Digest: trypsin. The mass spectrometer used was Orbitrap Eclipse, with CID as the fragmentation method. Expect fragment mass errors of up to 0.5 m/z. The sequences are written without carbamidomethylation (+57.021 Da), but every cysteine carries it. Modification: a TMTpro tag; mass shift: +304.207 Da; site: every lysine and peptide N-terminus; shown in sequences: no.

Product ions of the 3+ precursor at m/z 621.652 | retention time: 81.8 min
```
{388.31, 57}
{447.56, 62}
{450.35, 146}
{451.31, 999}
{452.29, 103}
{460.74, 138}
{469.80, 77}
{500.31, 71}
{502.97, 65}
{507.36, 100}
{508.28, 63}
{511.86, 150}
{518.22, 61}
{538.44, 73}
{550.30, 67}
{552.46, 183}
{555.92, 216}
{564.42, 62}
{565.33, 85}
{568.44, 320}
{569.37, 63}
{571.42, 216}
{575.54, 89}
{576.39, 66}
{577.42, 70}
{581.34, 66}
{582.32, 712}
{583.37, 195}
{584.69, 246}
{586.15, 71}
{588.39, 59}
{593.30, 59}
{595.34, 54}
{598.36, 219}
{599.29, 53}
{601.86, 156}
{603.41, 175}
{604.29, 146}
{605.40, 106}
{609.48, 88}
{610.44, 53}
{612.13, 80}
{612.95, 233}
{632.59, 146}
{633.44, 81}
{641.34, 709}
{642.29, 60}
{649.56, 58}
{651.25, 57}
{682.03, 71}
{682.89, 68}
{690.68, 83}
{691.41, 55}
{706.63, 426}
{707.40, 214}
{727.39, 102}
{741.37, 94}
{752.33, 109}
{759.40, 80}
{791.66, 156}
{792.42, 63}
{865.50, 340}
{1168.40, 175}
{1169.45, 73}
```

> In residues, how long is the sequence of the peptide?
9 residues.

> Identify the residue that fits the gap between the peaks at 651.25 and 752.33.
Subtraction gives 101.08, which matches the residue mass of threonine (T) (101.05).

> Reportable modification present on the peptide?
No modifications to list.

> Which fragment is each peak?
  451.31 y1+
  582.32 y2+
  651.25 b2+
  752.33 b3+
  469.80 b4++
  1168.40 b6+
  584.69 b6++
  641.34 b7++
  706.63 b8++
  565.33 y2-NH3+
  460.74 b4-H2O++
  518.22 b5-H2O++
  452.29 y1+ isotope
  583.37 y2+ isotope
  1169.45 b6+ isotope

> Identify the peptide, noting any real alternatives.
CWTWDDIMK (99%)

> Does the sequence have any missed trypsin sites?
No, none.

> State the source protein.
N(6)-adenosine-methyltransferase non-catalytic subunit METTL14 (METTL14, Q9HCE5), residues 210 to 218.

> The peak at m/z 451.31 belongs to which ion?
The ion observed at m/z 451.31 is y1+. It represents the last residue (K), charge 1+.

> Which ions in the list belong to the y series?
y1 and y2.